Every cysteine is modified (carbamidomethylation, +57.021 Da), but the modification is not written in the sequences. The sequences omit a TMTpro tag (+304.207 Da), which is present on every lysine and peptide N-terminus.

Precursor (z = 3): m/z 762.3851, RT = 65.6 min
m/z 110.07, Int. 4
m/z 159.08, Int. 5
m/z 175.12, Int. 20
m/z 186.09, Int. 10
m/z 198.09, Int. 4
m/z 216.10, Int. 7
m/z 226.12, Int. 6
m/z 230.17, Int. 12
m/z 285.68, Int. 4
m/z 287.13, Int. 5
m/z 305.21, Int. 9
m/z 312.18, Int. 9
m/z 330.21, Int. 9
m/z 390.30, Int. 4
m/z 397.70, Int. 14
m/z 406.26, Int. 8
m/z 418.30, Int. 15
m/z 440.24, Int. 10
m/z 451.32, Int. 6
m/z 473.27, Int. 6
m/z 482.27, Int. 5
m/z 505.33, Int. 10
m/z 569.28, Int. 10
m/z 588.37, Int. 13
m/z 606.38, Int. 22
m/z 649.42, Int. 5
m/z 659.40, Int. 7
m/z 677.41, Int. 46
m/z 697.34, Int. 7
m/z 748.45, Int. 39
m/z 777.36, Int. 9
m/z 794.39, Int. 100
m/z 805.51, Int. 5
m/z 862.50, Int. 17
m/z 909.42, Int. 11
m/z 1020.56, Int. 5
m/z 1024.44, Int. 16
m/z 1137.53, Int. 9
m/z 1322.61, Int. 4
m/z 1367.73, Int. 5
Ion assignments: 794.39 = y6, 677.41 = b4, 748.45 = b5, 606.38 = b3, 175.12 = y1, 862.50 = b6, 1024.44 = y8, 418.30 = b1, 397.70 = y6 2+, 588.37 = b3-H2O, 909.42 = y7, 440.24 = y3, 569.28 = y4, 505.33 = b2, 186.09 = int(AN), 1137.53 = y9, 777.36 = y6-NH3, 312.18 = y2, 305.21 = intact tag, 697.34 = y5, 216.10 = int(NT), 659.40 = b4-H2O, 226.12 = int(PQ), 649.42 = a4, 159.08 = int(TG), 1020.56 = b8, 287.13 = int(ANT), 110.07 = H immonium, 390.30 = a1, 1322.61 = y11, 198.09 = int(NT-H2O)
Suggested sequence: LSTAANTGQIDDPQEQHR, 0.99
Monoisotopic mass: 2284.1368 Da
Precursor mass error: -1.5 ppm
Share of listed intensity explained: 88%
Backbone bonds with an ion: 17 of 17
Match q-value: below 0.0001
Neutral mass: 2284.133 Da

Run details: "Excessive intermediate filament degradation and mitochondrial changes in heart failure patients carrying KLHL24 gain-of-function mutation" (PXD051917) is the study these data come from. The specimen is from Homo sapiens. Peptides were produced with trypsin as the protease. Spectra were acquired by HCD fragmentation; the instrument was Orbitrap Exploris 480.